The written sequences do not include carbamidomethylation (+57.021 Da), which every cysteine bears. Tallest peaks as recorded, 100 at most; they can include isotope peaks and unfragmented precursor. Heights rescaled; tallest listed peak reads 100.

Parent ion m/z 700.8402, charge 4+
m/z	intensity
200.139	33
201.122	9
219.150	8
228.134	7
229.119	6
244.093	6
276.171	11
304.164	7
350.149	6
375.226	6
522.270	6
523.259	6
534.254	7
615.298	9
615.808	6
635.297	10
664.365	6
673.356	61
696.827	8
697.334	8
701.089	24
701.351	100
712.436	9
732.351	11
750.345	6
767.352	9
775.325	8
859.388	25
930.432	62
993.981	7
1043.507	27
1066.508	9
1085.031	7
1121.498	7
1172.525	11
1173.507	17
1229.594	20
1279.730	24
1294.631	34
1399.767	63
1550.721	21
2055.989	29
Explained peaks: [(304.164, "y2 +ER"), (534.254, "y4 +TE"), (635.297, "y5 +T"), (859.388, "y7 +SH"), (930.432, "y8 +A"), (1043.507, "y9 +I"), (522.270, "y9++"), (1229.594, "y10 +W"), (615.298, "y10++"), (696.827, "y11++ +Y"), (732.351, "y12++ +A"), (1550.721, "y13 +S"), (2055.989, "y18"), (1085.031, "y19++ +I"), (1066.508, "b10"), (767.352, "y13-NH3++"), (201.122, "int(TV)"), (244.093, "int(QD)"), (350.149, "int(YW)"), (697.334, "y11++ iso1")]
Top hit: STQDTVIALDALSAYWIASHTTEER with a sodium ion in place of a proton (+21.982 Da) (unlocalised)
Confidence in the match: 90%

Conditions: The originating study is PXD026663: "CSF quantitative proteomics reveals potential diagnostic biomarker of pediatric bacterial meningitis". Organism of origin: Homo sapiens. The sample: material: cerebrospinal fluid. Proteolysis: trypsin. The mass spectrometer used for acquisition was Q Exactive. These are deconvoluted peaks, so an ion of higher charge, the precursor included, can appear at its 1+ m/z.